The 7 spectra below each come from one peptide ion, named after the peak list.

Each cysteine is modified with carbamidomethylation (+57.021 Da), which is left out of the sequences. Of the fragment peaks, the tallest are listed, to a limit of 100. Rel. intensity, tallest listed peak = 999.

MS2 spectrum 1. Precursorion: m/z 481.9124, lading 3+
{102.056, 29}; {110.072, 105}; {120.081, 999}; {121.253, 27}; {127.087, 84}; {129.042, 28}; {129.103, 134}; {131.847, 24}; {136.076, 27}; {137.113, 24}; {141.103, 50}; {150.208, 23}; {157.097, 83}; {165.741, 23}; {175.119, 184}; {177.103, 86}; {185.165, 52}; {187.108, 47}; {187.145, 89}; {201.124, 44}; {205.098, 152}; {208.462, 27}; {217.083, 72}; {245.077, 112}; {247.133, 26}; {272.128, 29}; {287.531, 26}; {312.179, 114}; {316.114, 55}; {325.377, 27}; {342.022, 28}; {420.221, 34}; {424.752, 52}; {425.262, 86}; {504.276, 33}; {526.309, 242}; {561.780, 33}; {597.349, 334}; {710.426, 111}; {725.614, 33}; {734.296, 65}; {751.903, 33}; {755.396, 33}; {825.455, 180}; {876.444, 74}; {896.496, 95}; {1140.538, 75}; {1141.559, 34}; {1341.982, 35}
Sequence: FGVDEADLATLHR
Match confidence: 99%
Molecular formula: C63H98N18O21 | Calculated mass: 1442.7154 Da | Share of listed intensity explained: 75% | Protein: RecBCD enzyme subunit RecC (recC, A0A643IT06) | Location: 505-517 | Measured neutral mass: 1442.715 Da | Stretches of unproven order: F1-G2, V3-E5
Fragment matches: 175.119 = y_1; 312.179 = y_2; 425.262 = y_3; 526.309 = y_4; 597.349 = y_5; 710.426 = y_6; 825.455 = y_7; 896.496 = y_8; 205.098 = b_2; 734.296 = b_7; 504.276 = y_9-H2O++; 561.780 = y_10-H2O++; 177.103 = a_2; 129.103 = internal-GV-CO; 157.097 = internal-GV; 217.083 = internal-DE-CO; 245.077 = internal-DE; 316.114 = internal-DEA; 102.056 = imm(E); 110.072 = imm(H); 120.081 = imm(F)

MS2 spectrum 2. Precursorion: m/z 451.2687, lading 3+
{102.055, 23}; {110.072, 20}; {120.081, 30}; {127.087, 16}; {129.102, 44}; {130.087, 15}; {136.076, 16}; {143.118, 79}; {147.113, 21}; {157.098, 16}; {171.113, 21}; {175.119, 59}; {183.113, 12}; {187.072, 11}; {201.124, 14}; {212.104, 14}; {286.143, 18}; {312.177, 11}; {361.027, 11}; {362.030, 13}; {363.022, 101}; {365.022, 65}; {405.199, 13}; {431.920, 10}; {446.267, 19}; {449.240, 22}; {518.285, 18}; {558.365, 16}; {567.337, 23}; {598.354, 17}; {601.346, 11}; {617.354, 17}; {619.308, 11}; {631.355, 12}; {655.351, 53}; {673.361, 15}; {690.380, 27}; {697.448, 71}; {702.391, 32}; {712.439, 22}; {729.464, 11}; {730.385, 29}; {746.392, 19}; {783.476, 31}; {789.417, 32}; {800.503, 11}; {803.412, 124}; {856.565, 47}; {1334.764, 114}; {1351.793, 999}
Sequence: RLQAGELGVRPR
Match confidence: 90%
Molecular formula: C57H102N22O16 | Calculated mass: 1350.7844 Da | Share of listed intensity explained: 51% | Measured neutral mass: 1350.784 Da | Stretches of unproven order: L2-E6, L7-P11
Fragment matches: 175.119 = y_1; 697.448 = y_6; 598.354 = y_11++; 655.351 = b_6; 567.337 = y_5-NH3; 127.087 = b_2-NH3++; 1351.793 = precursor; 102.055 = imm(E)

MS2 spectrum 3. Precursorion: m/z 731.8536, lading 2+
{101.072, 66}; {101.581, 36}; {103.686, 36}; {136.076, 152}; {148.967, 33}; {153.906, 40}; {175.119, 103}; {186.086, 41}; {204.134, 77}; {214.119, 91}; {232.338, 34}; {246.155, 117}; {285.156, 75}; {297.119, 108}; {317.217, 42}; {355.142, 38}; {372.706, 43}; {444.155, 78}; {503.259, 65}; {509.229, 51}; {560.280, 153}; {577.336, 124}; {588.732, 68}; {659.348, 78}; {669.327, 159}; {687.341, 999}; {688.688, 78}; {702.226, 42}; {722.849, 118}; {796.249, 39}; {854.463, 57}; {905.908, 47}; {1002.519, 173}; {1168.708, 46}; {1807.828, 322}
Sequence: QGQM(+15.99)PAQEPYLGK
Match confidence: 90%
Molecular formula: C63H99N17O21S | Calculated mass: 1461.6922 Da | Share of listed intensity explained: 26% | Protein: Cbb3-type cytochrome c oxidase subunit (ccoP2, Q9I3G2) | Location: 276-288 | Measured neutral mass: 1461.693 Da | Stretches of unproven order: Q1-G2, Q3-M4, P5-E8, P9-Y10, G12-K13
Fragment matches: 204.134 = y_2; 317.217 = y_3; 577.336 = y_5; 1002.519 = y_9; 186.086 = b_2; 297.119 = b_3-NH3; 444.155 = b_4-NH3; 101.072 = a_1; 722.849 = precursor-H2O++; 136.076 = imm(Y)

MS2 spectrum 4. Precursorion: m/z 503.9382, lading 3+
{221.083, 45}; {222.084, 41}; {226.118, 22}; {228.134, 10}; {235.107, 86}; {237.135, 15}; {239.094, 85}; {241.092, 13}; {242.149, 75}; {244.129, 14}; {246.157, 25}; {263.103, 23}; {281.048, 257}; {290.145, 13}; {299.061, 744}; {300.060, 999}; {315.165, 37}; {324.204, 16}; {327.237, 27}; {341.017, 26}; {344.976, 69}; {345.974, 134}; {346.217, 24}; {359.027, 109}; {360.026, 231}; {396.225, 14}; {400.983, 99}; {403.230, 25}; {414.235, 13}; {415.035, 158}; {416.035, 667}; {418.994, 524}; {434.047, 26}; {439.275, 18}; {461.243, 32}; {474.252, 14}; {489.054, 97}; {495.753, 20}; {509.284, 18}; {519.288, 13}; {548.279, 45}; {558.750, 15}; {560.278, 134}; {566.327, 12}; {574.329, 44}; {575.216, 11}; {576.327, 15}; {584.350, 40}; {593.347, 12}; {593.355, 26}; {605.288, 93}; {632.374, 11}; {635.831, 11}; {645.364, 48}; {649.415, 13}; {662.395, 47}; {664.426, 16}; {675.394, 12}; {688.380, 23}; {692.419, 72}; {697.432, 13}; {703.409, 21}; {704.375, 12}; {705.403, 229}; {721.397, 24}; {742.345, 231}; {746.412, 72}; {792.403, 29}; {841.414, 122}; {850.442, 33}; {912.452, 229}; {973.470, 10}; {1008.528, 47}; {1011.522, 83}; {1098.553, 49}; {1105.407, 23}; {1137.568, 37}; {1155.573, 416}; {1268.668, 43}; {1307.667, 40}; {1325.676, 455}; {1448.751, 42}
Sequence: ALGIGSVAVHSDIDR
Match confidence: 99%
Molecular formula: C64H108N20O22 | Calculated mass: 1508.7947 Da | Share of listed intensity explained: 25% | Measured neutral mass: 1508.793 Da | Stretches of unproven order: A1-L2, S11-D12, D14-R15
Fragment matches: 290.145 = y_2; 403.230 = y_3; 605.288 = y_5; 742.345 = y_6; 841.414 = y_7; 912.452 = y_8; 1011.522 = y_9; 1098.553 = y_10; 1155.573 = y_11; 1268.668 = y_12; 1325.676 = y_13; 242.149 = b_3; 1137.568 = y_11-H2O; 1307.667 = y_13-H2O; 226.118 = internal-GSV-H2O; 228.134 = internal-GIG; 244.129 = internal-GSV; 315.165 = internal-GIGS

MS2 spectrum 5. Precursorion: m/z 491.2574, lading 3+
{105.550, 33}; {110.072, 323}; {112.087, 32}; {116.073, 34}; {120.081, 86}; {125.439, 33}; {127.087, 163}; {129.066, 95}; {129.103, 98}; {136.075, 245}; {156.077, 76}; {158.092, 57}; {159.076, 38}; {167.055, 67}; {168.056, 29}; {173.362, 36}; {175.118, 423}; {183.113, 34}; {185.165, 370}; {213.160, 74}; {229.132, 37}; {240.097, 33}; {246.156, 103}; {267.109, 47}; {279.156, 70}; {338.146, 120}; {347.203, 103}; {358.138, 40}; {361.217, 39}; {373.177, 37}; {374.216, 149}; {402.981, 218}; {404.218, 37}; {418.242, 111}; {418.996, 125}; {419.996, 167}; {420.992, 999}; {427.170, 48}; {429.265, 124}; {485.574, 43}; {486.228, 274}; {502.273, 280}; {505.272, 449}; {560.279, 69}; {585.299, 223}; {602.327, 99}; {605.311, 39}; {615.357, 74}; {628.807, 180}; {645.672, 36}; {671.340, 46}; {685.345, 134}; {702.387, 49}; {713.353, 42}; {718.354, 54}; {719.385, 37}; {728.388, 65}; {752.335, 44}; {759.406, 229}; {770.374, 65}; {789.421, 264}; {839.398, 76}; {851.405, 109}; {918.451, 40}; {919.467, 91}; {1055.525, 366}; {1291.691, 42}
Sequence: VRDDVQGSLQQAR
Match confidence: 99%
Molecular formula: C59H102N22O22 | Calculated mass: 1470.7539 Da | Share of listed intensity explained: 26% | Measured neutral mass: 1470.750 Da | Stretches of unproven order: V1-D4
Fragment matches: 175.118 = y_1; 246.156 = y_2; 374.216 = y_3; 502.273 = y_4; 615.357 = y_5; 702.387 = y_6; 759.406 = y_7; 486.228 = b_4; 585.299 = b_5; 713.353 = b_6; 770.374 = b_7; 158.092 = y_1-NH3; 229.132 = y_2-NH3; 120.081 = b_2-NH3++; 839.398 = b_8-H2O; 485.574 = precursor-NH3+++; 112.087 = imm(R-NH3)

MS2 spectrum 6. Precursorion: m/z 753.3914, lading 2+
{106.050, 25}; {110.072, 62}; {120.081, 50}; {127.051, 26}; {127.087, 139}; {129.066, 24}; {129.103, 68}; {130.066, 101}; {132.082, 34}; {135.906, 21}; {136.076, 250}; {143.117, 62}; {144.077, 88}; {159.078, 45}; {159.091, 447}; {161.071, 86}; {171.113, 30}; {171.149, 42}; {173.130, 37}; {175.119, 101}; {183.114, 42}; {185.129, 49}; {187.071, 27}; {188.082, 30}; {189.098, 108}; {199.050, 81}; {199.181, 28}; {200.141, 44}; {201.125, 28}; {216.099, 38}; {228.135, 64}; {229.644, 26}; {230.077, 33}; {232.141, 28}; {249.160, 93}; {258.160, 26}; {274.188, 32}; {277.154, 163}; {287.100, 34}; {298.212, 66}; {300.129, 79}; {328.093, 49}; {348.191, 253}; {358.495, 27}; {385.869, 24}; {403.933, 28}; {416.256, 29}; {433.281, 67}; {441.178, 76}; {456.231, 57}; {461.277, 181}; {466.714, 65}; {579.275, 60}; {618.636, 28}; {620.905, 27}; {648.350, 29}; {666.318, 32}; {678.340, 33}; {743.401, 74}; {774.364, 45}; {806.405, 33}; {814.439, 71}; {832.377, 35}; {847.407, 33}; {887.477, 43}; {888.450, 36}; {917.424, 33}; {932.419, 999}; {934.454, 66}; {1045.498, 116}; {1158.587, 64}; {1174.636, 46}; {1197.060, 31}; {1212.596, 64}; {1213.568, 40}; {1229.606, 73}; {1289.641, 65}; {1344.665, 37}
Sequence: YLALLPYTDSHGR
Match confidence: 99%
Molecular formula: C69H104N18O20 | Calculated mass: 1504.7674 Da | Share of listed intensity explained: 46% | Protein: Small ribosomal subunit protein bS18 (rpsR, Q9HUN0) | Location: 64-76 | Measured neutral mass: 1504.768 Da | Stretches of unproven order: Y1-L2, P6-D9, S10-H11
Fragment matches: 175.119 = y_1; 232.141 = y_2; 456.231 = y_4; 932.419 = y_8; 466.714 = y_8++; 1045.498 = y_9; 1158.587 = y_10; 1229.606 = y_11; 277.154 = b_2; 348.191 = b_3; 461.277 = b_4; 1212.596 = y_11-NH3; 249.160 = a_2; 433.281 = a_4; 185.129 = internal-LA; 298.212 = internal-LAL; 110.072 = imm(H); 136.076 = imm(Y)

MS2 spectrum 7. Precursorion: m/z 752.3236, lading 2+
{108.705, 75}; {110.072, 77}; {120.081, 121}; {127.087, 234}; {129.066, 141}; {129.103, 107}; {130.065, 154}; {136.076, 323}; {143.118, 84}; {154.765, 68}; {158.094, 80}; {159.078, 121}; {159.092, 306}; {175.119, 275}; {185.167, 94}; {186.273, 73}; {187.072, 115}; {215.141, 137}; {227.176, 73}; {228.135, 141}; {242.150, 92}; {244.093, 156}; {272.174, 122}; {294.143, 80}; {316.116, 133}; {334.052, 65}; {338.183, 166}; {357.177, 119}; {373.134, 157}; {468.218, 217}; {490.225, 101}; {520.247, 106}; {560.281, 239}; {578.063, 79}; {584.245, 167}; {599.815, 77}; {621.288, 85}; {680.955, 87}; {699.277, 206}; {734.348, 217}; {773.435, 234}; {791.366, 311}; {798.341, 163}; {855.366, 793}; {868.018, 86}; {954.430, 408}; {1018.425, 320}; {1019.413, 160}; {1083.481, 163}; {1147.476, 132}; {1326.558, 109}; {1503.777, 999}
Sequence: IGGEEYGVDDFM(+15.99)R
Match confidence: 99%
Molecular formula: C64H94N16O24S | Calculated mass: 1502.6348 Da | Share of listed intensity explained: 51% | Measured neutral mass: 1502.633 Da | Stretches of unproven order: I1-G3, D10-M12
Fragment matches: 175.119 = y_1; 584.245 = y_4; 699.277 = y_5; 798.341 = y_6; 855.366 = y_7; 1018.425 = y_8; 1147.476 = y_9; 228.135 = b_3; 357.177 = b_4; 158.094 = y_1-NH3; 520.247 = y_4-CH4SO; 734.348 = y_6-CH4SO; 791.366 = y_7-CH4SO; 954.430 = y_8-CH4SO; 1326.558 = y_12-CH4SO; 468.218 = b_5-H2O; 143.118 = a_2; 244.093 = internal-GGE; 316.116 = internal-GEE; 373.134 = internal-GGEE; 120.081 = imm(F); 136.076 = imm(Y)

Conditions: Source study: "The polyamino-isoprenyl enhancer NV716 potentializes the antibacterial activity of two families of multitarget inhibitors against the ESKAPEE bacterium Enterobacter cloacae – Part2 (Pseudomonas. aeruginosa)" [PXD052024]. Sample origin: Pseudomonas aeruginosa BWHPSA046. Protein digestion was performed with trypsin. The instrument in this experiment was Q Exactive Plus. The peak lists were processed by MaxQuant, which moves fragments of known charge to their 1+ m/z.